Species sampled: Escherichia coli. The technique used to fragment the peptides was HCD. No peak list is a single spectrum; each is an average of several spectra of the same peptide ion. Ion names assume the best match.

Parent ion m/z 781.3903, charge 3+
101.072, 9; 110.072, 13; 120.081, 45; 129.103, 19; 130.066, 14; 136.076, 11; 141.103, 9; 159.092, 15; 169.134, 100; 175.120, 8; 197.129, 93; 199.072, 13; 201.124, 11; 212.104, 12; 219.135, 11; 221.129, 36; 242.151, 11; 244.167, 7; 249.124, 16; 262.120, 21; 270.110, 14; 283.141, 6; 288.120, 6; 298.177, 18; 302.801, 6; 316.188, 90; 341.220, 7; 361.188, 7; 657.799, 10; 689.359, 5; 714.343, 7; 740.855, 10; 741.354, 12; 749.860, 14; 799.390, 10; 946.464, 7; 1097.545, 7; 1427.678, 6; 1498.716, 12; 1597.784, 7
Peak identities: 219.135 = y2 +VT, 316.188 = y3 +P, 249.124 = b2 +TF, 657.799 = b11 2+, 1427.678 = b12 +L, 714.343 = b12 2+, 1498.716 = b13 +A, 749.860 = b13 2+, 1597.784 = b14 +V, 799.390 = b14 2+, 201.124 = y2-H2O, 298.177 = y3-H2O, 740.855 = b13-H2O 2+, 741.354 = b13-NH3 2+, 221.129 = a2, 169.134 = PV-CO internal, 197.129 = PV internal, 212.104 = NP internal, 242.151 = QL internal, 262.120 = FN internal, 283.141 = NPA internal, 361.188 = VFN internal, 101.072 = imm Q, 110.072 = imm H, 120.081 = imm F, 159.092 = imm W
Interpretation: TFSDQWGLHNQLAVFNPAPVT (probable, 90%)
Elemental formula: C108H156N28O31
Protein: Galactarate dehydratase (L-threo-forming) (garD, P39829)
Protein's organism: Escherichia coli
Residues whose order the peaks leave open: T1-F2, S3-Q11, F15-A18, V20-T21